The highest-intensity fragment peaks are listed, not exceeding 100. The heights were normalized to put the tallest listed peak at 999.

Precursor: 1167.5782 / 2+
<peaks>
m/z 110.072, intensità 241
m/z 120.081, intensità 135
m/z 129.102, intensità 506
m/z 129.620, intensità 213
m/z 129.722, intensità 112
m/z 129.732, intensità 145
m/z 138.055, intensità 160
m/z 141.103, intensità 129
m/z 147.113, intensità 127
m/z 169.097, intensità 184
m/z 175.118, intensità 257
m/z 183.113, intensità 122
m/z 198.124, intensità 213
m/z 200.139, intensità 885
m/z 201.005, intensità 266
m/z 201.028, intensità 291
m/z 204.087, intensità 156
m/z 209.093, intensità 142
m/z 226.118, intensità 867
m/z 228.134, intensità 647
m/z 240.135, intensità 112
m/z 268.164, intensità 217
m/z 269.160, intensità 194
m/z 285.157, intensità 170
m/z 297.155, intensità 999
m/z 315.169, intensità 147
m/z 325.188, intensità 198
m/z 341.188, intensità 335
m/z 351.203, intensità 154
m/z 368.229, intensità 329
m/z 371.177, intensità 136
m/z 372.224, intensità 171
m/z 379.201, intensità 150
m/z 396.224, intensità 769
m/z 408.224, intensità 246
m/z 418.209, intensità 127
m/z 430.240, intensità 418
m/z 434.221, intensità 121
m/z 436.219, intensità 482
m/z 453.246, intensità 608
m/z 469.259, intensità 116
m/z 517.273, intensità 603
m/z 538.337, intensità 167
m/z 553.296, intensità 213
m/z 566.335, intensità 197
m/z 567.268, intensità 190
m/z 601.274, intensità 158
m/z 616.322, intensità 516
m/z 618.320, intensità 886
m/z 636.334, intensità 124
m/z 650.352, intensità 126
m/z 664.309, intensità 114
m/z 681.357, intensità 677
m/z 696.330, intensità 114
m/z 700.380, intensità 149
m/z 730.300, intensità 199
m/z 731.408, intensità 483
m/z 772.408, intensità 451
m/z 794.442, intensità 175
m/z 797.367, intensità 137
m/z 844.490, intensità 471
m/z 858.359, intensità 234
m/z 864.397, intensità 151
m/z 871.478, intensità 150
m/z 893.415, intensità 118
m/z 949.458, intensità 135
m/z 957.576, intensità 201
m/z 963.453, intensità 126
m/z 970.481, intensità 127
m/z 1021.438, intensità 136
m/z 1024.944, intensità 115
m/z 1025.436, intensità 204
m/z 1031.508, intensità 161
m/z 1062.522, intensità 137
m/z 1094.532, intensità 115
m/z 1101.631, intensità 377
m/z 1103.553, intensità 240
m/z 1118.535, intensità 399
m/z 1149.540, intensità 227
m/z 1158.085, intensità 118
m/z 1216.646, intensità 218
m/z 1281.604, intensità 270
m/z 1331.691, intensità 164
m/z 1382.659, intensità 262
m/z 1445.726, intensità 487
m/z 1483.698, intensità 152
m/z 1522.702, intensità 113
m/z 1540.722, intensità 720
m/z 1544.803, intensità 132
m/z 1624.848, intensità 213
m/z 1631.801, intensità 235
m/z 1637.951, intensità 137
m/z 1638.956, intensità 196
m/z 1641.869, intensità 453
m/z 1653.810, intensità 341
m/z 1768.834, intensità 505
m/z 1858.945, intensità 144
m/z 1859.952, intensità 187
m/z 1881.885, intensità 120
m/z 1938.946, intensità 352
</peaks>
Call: (+57.02)-APAVGIDLGTTYSC(+57.02)VGVFQHGK
Match probability: 0.90
Elemental formula: C103H160N28O32S; Calculated monoisotopic mass: 2333.1474 Da; Mass error: -2.4 ppm; Share of listed intensity explained: 45%; Protein: Heat shock 70 kDa protein cognate 4 (GEV33_012327, A0A8J6H9Z3); Position in protein: 458-479; Residues the ladder does not order: G16-V17, F18-G21
Peak assignments:
110.072,imm. H
120.081,imm. F
129.102,y1-H2O+
147.113,y1+
198.124,a2+
226.118,b2+
228.134,int(AVG)
268.164,int(PAV)
269.160,a3+
297.155,b3+
325.188,int(PAVG)
368.229,a4+
396.224,b4+
453.246,b5+
538.337,a6+
553.296,int(PAVGID)
566.335,b6+
616.322,y5+
681.357,b7+
772.408,y7+
794.442,b8+
871.478,y8+
1031.508,y9+
1094.532,b21++
1103.553,y21++
1118.535,y10+
1281.604,y11+
1382.659,y12+
1483.698,y13+
1522.702,y14-H2O+
1540.722,y14+
1653.810,y15+
1768.834,y16+
1938.946,y18+

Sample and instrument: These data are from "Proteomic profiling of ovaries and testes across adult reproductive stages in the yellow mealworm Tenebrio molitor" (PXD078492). The sample was sourced from Tenebrio molitor. Sample conditions: material: ovary; time: 1 days post-eclosion. Protease for the digest: trypsin. Which instrument and fragmentation? Q Exactive HF and HCD.